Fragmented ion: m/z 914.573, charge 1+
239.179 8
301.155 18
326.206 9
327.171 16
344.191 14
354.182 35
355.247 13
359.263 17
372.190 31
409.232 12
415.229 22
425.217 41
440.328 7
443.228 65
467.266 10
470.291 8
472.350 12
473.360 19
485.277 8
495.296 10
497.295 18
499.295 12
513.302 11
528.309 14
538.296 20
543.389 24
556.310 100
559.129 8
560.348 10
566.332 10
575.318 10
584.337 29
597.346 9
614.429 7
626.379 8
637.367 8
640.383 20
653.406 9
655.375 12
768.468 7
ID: ASAAAALVLK
Assignment confidence: almost certain
Other possibilities: n/a
PTMs: none
Theoretical neutral mass: 913.5597 Da
Backbone bonds with an ion: 6 of 9
Protein's organism: Homo sapiens
Marked peaks:
b4	301.155
a5	344.191
b5-H2O	354.182
y3	359.263
b5	372.190
a6	415.229
b6-H2O	425.217
b6	443.228
y4	472.350
a7	528.309
b7-H2O	538.296
y5	543.389
b7	556.310
y6	614.429
b8-H2O	637.367
b8	655.375
b9	768.468

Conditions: organism=Homo sapiens. The sample: material: pancreatic islets; clinical group: non-diabetic donor; treatment: none (untreated); extract: HLA class I-bound peptides (W6/32 immunoprecipitation). The samples were not digested with a protease. Instrument used: timsTOF SCP.